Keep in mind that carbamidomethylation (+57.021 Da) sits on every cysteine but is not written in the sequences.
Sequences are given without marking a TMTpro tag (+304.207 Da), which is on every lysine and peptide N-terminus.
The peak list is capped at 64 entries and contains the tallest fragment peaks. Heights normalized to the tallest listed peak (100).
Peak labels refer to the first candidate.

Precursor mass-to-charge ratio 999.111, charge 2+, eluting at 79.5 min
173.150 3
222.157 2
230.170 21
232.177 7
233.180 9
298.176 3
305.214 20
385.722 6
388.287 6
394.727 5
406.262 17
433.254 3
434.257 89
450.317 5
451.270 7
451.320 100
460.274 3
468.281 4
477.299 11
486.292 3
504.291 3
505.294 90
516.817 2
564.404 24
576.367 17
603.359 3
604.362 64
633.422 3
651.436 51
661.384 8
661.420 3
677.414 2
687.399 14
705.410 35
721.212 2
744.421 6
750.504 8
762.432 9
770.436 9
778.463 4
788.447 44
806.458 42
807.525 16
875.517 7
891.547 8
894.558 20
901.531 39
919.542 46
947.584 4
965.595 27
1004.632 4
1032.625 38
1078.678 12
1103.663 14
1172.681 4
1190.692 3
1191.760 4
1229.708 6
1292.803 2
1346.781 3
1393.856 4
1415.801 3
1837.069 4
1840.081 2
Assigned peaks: y1 +K (451.320), y2 +I (564.404), y3 +S (651.436), y4 +V (750.504), y5 +G (807.525), y6 +S (894.558), y7 +A (965.595), y8 +I (1078.678), y9 +L (1191.760), y10 +T (1292.803), y11 +T (1393.856), b1 +E (434.257), b2 +A (505.294), b3 +V (604.362), b4 +T (705.410), b5 +T (806.458), b6 +L (919.542), b7 +I (1032.625), b8 +A (1103.663), b9 +S (1190.692), b11 +GV (1346.781), y3-H2O (633.422), y7-H2O (947.584), b4-H2O (687.399), b5-H2O (788.447), b6-H2O (901.531), b9-H2O (1172.681), b10-H2O (1229.708), b12-H2O (1415.801), a1 (406.262), a2 (477.299), a3 (576.367), a4 (677.414), a5 (778.463), a6 (891.547), a7 (1004.632), cleaved tag (305.214)
Likeliest peptide: EAVTTLIASGVSIK
Confidence in the match: very high
Monoisotopic mass: 1996.2065 Da | Backbone bonds with an ion: 13 of 13 | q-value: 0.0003 | Protein: Calcium-transporting ATPase type 2C member 1 (Atp2c1, Q64566) | Residues: 554-567 | Taxon: Rattus norvegicus | Measured neutral mass: 1996.207 Da | Stretches of unproven order: none

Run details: The sample was obtained from Rattus norvegicus. Conditions of this sample: material: whole brain. The protease here was trypsin. The instrument in this experiment was Orbitrap Fusion; ions were fragmented by HCD.